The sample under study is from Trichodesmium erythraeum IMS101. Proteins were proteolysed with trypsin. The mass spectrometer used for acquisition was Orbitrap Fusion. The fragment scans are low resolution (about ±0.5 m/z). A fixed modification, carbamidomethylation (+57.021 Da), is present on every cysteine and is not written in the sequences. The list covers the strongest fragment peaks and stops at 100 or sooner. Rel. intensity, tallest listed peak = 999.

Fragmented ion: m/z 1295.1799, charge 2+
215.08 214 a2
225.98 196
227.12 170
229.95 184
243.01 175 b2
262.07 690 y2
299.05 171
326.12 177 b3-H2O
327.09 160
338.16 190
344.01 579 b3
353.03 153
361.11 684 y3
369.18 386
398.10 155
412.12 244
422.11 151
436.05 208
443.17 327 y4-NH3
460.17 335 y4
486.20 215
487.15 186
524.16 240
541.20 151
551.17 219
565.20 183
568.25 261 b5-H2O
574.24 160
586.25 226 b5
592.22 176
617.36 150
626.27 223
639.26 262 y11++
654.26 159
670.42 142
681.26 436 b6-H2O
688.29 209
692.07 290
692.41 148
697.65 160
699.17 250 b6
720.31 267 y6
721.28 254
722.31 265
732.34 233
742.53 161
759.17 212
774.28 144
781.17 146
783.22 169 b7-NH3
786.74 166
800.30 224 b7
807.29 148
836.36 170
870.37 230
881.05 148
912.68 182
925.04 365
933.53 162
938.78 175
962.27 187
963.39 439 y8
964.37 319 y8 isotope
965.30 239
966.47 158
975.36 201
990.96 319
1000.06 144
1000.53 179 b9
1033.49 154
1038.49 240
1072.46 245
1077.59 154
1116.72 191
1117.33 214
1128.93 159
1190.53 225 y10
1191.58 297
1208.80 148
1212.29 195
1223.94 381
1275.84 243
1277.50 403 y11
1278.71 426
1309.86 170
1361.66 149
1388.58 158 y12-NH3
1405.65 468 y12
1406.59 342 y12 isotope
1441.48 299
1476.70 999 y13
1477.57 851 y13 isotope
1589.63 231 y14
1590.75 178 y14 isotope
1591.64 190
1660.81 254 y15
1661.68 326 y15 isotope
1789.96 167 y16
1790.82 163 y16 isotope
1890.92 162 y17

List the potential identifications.
EITQNLTEAIAQSNIQDFLVVSR (very high, 99%)

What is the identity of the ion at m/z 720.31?
The peak at m/z 720.31 is assigned to y6, which represents the last 6 residues (FLVVSR), charge 1+.